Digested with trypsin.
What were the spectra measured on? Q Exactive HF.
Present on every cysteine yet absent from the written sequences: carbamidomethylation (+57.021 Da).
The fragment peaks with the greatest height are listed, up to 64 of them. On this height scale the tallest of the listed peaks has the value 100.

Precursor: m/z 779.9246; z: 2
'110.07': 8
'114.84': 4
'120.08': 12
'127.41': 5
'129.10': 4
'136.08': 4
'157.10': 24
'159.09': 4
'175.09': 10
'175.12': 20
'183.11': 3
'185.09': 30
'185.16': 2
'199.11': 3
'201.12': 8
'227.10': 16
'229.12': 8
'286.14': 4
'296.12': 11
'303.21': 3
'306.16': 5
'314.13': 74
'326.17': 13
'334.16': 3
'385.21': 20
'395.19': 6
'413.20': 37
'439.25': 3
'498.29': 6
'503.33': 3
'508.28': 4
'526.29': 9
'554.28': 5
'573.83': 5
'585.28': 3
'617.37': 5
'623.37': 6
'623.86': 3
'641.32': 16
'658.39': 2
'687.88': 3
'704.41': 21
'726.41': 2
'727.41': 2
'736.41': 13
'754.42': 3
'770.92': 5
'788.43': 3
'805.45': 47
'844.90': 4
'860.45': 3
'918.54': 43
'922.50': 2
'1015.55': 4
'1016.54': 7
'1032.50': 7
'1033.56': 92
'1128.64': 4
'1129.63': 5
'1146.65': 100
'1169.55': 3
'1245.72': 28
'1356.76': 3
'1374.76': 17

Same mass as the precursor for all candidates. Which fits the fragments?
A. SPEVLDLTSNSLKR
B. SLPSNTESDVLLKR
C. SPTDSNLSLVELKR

Answer: A, SPEVLDLTSNSLKR. The counts of b and y ions that match are 19 for A, 5 for B and 7 for C.

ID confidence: 99%
Ions assigned:
- 175.12: y1
- 303.21: y2
- 503.33: y4
- 617.37: y5
- 704.41: y6
- 805.45: y7
- 918.54: y8
- 1033.56: y9
- 1146.65: y10
- 573.83: y10^2
- 1245.72: y11
- 1374.76: y12
- 687.88: y12^2
- 736.41: y13^2
- 185.09: b2
- 314.13: b3
- 413.20: b4
- 526.29: b5
- 641.32: b6
- 788.43: y7-NH3
- 1015.55: y9-H2O
- 1016.54: y9-NH3
- 1128.64: y10-H2O
- 1129.63: y10-NH3
- 1356.76: y12-H2O
- 727.41: y13-H2O^2
- 296.12: b3-H2O
- 395.19: b4-H2O
- 508.28: b5-H2O
- 157.10: a2
- 286.14: a3
- 385.21: a4
- 498.29: a5
- 770.92: p-H2O^2
- 183.11: int. SL-H2O
- 199.11: int. PE-CO
- 201.12: int. SL
- 227.10: int. PE
- 229.12: int. EV
- 326.17: int. PEV
- 439.25: int. PEVL
- 554.28: int. PEVLD